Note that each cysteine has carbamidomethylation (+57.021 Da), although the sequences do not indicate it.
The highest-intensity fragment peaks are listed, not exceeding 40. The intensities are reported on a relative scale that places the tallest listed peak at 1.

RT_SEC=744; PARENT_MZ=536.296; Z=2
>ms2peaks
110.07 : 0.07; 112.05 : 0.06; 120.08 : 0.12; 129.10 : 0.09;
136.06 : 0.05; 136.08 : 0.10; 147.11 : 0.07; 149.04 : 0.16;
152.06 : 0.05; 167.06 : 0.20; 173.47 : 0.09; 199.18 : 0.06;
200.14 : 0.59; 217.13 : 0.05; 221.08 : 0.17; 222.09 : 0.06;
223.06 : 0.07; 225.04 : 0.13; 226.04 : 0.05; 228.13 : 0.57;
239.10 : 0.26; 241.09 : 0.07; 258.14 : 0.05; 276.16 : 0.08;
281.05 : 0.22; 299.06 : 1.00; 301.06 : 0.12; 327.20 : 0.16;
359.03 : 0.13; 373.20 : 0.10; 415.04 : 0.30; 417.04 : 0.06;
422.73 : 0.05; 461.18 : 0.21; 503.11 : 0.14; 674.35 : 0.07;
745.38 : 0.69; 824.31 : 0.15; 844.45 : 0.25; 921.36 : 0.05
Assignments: no assignments
Proposed peptide: unknown

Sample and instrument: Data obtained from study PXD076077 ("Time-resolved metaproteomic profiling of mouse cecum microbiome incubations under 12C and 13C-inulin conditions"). Cleaved with trypsin. Instrument: Orbitrap Fusion, HCD.